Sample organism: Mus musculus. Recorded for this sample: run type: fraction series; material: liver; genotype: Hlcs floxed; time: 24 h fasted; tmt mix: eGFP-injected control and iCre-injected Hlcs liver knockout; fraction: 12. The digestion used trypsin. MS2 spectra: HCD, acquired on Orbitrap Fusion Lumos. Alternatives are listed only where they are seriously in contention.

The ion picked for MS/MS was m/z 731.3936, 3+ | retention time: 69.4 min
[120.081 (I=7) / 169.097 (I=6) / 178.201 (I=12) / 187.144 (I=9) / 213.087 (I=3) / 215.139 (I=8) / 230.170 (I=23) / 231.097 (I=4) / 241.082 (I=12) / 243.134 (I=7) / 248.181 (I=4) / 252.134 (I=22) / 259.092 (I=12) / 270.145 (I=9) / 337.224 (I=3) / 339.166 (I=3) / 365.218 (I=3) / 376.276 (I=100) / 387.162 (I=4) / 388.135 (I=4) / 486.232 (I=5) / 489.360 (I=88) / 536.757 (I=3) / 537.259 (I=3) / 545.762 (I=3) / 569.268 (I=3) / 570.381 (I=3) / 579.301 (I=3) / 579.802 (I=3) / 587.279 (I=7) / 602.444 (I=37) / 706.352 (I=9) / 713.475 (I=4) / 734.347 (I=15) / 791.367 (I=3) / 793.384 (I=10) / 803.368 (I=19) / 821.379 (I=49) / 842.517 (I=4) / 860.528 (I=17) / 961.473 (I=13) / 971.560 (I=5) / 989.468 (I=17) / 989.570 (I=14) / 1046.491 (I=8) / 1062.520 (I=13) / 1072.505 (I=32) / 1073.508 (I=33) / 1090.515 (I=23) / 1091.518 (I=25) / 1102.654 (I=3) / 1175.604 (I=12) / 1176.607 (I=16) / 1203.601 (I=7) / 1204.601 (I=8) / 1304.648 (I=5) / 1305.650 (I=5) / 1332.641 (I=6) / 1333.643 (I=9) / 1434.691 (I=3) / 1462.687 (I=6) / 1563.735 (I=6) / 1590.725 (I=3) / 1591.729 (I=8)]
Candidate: DRDVTFSPATIEEELIK[+229.1629]
Posterior probability: 0.99
Modifications: a TMT 6/10/11-plex tag on K17
Molecular formula: C94[13C]4H159N22[15N]O33
Monoisotopic mass: 2191.1575 Da
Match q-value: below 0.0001
From protein: Mesencephalic astrocyte-derived neurotrophic factor (Manf, Q9CXI5)
Residues: 43-59
Protein's organism: Mus musculus
Neutral mass: 2191.159 Da
Assigned peaks:
[120.081 (I=7) "immonium F" / 169.097 (I=6) "PA internal" / 178.201 (I=12) "none" / 187.144 (I=9) "TI-CO internal" / 213.087 (I=3) "none" / 215.139 (I=8) "TI internal" / 230.170 (I=23) "cleaved tag" / 231.097 (I=4) "EE-CO internal" / 241.082 (I=12) "EE-H2O internal" / 243.134 (I=7) "IE internal" / 248.181 (I=4) "none" / 252.134 (I=22) "PAT-H2O internal" / 259.092 (I=12) "EE internal" / 270.145 (I=9) "PAT internal" / 337.224 (I=3) "none" / 339.166 (I=3) "none" / 365.218 (I=3) "none" / 376.276 (I=100) "y1+" / 387.162 (I=4) "b3+" / 388.135 (I=4) "EEE internal" / 486.232 (I=5) "b4+" / 489.360 (I=88) "y2+" / 536.757 (I=3) "b10-H2O++" / 537.259 (I=3) "b10-H2O++ iso1" / 545.762 (I=3) "b10++" / 569.268 (I=3) "b5-H2O+" / 570.381 (I=3) "none" / 579.301 (I=3) "none" / 579.802 (I=3) "none" / 587.279 (I=7) "b5+" / 602.444 (I=37) "y3+" / 706.352 (I=9) "a6+" / 713.475 (I=4) "y4-H2O+" / 734.347 (I=15) "b6+" / 791.367 (I=3) "none" / 793.384 (I=10) "a7+" / 803.368 (I=19) "b7-H2O+" / 821.379 (I=49) "b7+" / 842.517 (I=4) "y5-H2O+" / 860.528 (I=17) "y5+" / 961.473 (I=13) "a9+" / 971.560 (I=5) "y6-H2O+" / 989.468 (I=17) "b9+" / 989.570 (I=14) "y6+" / 1046.491 (I=8) "none" / 1062.520 (I=13) "a10+" / 1072.505 (I=32) "b10-H2O+" / 1073.508 (I=33) "b10-H2O+ iso1" / 1090.515 (I=23) "b10+" / 1091.518 (I=25) "b10+ iso1" / 1102.654 (I=3) "y7+" / 1175.604 (I=12) "a11+" / 1176.607 (I=16) "a11+ iso1" / 1203.601 (I=7) "b11+" / 1204.601 (I=8) "b11+ iso1" / 1304.648 (I=5) "a12+" / 1305.650 (I=5) "a12+ iso1" / 1332.641 (I=6) "b12+" / 1333.643 (I=9) "b12+ iso1" / 1434.691 (I=3) "none" / 1462.687 (I=6) "none" / 1563.735 (I=6) "none" / 1590.725 (I=3) "b14+" / 1591.729 (I=8) "none"]